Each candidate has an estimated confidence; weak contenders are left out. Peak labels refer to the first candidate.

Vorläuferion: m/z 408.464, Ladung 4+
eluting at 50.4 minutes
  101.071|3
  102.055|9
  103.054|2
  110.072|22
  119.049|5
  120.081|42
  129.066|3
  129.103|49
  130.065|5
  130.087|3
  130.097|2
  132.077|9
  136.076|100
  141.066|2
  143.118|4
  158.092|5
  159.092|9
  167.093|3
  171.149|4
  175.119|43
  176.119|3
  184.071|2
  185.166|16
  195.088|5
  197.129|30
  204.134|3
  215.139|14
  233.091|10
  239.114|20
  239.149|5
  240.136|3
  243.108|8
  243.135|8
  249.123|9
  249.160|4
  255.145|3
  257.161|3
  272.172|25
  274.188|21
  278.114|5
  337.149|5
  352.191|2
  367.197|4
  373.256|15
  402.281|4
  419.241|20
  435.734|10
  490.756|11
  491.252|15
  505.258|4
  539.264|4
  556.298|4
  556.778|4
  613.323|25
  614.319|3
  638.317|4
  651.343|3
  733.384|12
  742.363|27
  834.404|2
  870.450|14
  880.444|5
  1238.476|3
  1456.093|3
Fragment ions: [(175.119, "y1 +R"), (272.172, "y2 +P"), (419.241, "y3 +F"), (556.298, "y4 +H"), (613.323, "y5 +G"), (742.363, "y6 +E"), (870.450, "y7 +K"), (435.734, "y7^2"), (556.778, "y9^2 +NQ"), (638.317, "y10^2 +Y"), (243.135, "b2 +EL"), (158.092, "y1-17"), (255.145, "y2-17"), (490.756, "y8-18^2"), (491.252, "y8-17^2"), (102.055, "a1"), (215.139, "a2"), (167.093, "GH-28 internal"), (195.088, "GH internal"), (243.108, "NQ internal"), (257.161, "QK internal"), (278.114, "YN internal"), (101.071, "imm. Q"), (110.072, "imm. H"), (120.081, "imm. F"), (136.076, "imm. Y")]
Leading candidate: ELIYNQKEGHFPR, 99%
Elemental formula: C74H111N21O21
Calculated mass: 1629.8263 Da
Intensity explained: 60%
Backbone bonds with an ion: 10 of 12
Neutral mass: 1629.827 Da
Order not fixed by the main ion series: E1-L2, N5-Q6

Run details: The sample is from Homo sapiens. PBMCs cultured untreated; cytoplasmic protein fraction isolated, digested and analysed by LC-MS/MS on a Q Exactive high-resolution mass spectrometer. Sample conditions: material: peripheral blood mononuclear cells; treatment: untreated control; extract: cytoplasmic proteins; method: LC-MS/MS, Q Exactive. Protein cleavage by trypsin. Fragment ions were generated by HCD.